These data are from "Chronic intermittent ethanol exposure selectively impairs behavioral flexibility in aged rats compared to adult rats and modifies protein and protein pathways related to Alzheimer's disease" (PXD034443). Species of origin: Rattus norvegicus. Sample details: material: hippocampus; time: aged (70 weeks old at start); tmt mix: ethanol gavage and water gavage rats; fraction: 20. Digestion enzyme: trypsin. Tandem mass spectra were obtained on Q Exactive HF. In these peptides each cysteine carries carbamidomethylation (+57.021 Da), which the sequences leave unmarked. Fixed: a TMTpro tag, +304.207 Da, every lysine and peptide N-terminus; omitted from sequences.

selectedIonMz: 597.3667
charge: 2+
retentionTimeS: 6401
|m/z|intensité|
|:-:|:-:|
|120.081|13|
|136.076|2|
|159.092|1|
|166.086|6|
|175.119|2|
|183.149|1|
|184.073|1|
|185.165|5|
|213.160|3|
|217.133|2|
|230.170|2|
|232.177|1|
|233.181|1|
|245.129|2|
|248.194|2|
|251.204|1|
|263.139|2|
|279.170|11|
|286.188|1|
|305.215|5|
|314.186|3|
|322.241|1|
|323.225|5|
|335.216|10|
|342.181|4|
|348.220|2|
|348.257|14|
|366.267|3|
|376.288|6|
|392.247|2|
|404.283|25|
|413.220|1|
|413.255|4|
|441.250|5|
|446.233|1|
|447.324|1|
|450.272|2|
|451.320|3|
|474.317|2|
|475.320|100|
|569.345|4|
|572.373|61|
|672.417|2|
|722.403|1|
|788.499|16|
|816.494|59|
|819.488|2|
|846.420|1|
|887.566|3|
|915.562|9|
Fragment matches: 120.081 -> Imm-F | 166.086 -> y1 | 185.165 -> internal-VL-CO | 213.160 -> internal-VL | 217.133 -> internal-PF-CO | 245.129 -> internal-PF | 279.170 -> y2 | 305.215 -> tag ion | 342.181 -> internal-PPF | 376.288 -> a1 | 404.283 -> b1 | 413.220 -> internal-APPF | 441.250 -> internal-PPFV | 447.324 -> a2 | 475.320 -> b2 | 572.373 -> b3 | 788.499 -> a5 | 816.494 -> b5 | 887.566 -> a6 | 915.562 -> b6
Candidates, best first: {"VAPPFVLF": "98%"}
Mods: only the fixed ones; Formula: C55[13C]7H93N9[15N]2O12; Calculated monoisotopic mass: 1192.7181 Da; Mass error: +0.6 ppm; Cleavages seen: 6 of 7; Protein match: Cytochrome b-c1 complex subunit 8 (Uqcrq, Q7TQ16); Position in protein: 49-56; Termini: one end was not made by the enzyme